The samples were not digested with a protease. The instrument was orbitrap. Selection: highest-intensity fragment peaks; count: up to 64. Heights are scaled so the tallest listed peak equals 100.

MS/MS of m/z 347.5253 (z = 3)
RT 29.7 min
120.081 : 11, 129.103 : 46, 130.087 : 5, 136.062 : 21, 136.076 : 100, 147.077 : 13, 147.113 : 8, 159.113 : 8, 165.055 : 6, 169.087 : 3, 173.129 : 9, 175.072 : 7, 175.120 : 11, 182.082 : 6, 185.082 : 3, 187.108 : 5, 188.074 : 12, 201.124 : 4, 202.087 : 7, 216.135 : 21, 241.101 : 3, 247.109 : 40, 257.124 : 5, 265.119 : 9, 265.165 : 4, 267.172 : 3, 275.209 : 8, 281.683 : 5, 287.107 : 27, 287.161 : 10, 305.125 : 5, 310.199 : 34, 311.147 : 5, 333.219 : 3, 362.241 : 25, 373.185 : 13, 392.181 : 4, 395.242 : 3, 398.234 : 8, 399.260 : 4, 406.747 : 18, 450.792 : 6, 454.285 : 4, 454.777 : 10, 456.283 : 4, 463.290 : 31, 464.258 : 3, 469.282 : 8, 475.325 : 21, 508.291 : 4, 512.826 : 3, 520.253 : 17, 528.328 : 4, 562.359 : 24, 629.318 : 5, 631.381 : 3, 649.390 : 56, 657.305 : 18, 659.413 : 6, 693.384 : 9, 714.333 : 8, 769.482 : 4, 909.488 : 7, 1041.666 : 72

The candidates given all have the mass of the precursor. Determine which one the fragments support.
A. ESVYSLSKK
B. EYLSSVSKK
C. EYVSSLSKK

Answer: C
Matched b and y fragment ions: 6 for A, 3 for B and 8 for C.

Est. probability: 99%
Ions assigned: 147.113 [y1 +K], 275.209 [y2 +K], 362.241 [y3 +S], 475.325 [y4 +L], 562.359 [y5 +S], 281.683 [y5^2], 649.390 [y6 +S], 392.181 [b3 +EYV], 129.103 [y1-H2O], 130.087 [y1-NH3], 631.381 [y6-H2O], 265.119 [a2], 136.076 [imm. Y]